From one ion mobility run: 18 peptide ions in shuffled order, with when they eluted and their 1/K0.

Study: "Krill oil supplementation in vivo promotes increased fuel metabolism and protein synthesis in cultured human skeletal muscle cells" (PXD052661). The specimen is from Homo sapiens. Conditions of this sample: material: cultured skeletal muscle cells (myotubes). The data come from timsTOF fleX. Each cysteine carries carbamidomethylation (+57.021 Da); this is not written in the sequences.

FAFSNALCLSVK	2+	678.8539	39.6	0.904
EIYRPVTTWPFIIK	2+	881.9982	43.2	1.027
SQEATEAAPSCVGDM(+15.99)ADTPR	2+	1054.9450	15.2	1.047
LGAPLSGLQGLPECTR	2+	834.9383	33.9	0.963
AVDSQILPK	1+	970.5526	18.3	1.272
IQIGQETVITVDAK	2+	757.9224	29.5	0.939
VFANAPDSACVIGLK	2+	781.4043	30.6	0.945
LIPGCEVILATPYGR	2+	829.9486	37.4	0.955
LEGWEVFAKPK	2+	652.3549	27.4	0.917
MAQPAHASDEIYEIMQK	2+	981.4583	28.5	1.048
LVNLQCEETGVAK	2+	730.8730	20.0	0.928
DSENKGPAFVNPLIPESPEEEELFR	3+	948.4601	48.0	0.909
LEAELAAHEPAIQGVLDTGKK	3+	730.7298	28.4	0.916
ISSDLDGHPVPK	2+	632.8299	13.0	0.859
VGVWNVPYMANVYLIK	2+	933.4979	53.0	1.023
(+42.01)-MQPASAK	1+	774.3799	10.7	1.162
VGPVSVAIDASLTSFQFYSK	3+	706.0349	54.0	0.889
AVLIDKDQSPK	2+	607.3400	10.3	0.868